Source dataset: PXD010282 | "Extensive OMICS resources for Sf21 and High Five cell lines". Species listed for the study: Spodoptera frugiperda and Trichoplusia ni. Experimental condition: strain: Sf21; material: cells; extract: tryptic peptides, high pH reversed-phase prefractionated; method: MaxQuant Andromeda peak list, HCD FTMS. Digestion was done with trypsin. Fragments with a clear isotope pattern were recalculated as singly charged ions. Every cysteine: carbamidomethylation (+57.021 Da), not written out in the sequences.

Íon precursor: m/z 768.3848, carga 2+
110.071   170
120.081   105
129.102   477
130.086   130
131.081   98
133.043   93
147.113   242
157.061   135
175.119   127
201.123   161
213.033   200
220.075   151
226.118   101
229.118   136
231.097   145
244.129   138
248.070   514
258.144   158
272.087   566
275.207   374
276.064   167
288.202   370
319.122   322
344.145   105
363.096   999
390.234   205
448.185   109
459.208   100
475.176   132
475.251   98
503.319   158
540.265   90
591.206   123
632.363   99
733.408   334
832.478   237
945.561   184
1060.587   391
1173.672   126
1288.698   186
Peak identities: y1-H2O 129.102 | y1-NH3 130.086 | immonium C(cam) 133.043 | y1 147.113 | VT internal 201.123 | a2 220.075 | DI internal 229.118 | TE internal 231.097 | DK internal 244.129 | b2 248.070 | y2 275.207 | CD internal 276.064 | DID internal 344.145 | b3 363.096 | y3 390.234 | TEID internal 459.208 | y4 503.319 | b5 591.206 | y5 632.363 | y6 733.408 | y7 832.478 | y8 945.561 | y9 1060.587 | y10 1173.672 | y11 1288.698
Suggested sequence: SCDIDLVTEIDKK (99%)
Formula: C64H110N16O25S
Monoisotopic mass: 1534.7549 Da
Precursor mass error: +0.1 ppm
Measured neutral mass: 1534.755 Da
Order taken from the database: S1-C2